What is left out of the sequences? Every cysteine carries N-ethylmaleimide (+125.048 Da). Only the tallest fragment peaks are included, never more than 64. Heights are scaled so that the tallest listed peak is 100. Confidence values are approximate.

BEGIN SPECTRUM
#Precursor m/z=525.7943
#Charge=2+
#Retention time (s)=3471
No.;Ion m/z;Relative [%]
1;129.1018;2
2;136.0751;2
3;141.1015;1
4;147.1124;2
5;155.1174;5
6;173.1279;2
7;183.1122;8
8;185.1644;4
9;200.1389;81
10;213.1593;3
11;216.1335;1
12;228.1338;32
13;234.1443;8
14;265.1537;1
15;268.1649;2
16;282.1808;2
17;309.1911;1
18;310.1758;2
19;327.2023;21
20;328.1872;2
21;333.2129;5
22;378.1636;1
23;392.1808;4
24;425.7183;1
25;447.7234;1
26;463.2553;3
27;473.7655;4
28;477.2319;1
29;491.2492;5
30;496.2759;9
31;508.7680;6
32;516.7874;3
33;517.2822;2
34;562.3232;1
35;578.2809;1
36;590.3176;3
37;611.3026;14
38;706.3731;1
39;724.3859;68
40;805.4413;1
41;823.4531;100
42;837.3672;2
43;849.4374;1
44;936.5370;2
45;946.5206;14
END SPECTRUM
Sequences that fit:
* NLVLDYVSK	very high
Mods: none; Molecular formula: C48H79N11O15; Error: -1.6 ppm; Matched intensity: 86%
Matched peaks: {"147.1124": "y1", "234.1443": "y2", "333.2129": "y3", "496.2759": "y4", "611.3026": "y5", "724.3859": "y6", "823.4531": "y7", "936.5370": "y8", "228.1338": "b2", "327.2023": "b3", "129.1018": "y1-H2O", "216.1335": "y2-H2O", "706.3731": "y6-H2O", "805.4413": "y7-H2O", "309.1911": "b3-H2O", "310.1758": "b3-NH3", "200.1389": "a2", "516.7874": "prec-H2O^2+", "517.2822": "prec-NH3^2+", "185.1644": "internal LV-CO", "213.1593": "internal LV", "328.1872": "internal VLD", "378.1636": "internal DYV", "392.1808": "internal LDY", "491.2492": "internal VLDY", "136.0751": "immonium Y"}

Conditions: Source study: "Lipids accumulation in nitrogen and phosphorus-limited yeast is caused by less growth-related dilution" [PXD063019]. Organisms in this study: Yarrowia lipolytica and Rhodotorula toruloides. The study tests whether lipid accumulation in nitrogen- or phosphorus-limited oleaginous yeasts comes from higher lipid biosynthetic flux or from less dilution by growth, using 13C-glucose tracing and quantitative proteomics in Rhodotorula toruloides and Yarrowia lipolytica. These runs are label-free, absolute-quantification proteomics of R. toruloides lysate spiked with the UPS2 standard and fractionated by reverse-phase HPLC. Conditions of this sample: strain: IFO0880; material: cells; method: label-free data-dependent acquisition, Orbitrap Fusion Lumos. Proteins were subjected to digestion with trypsin. The spectra were recorded with HCD fragmentation.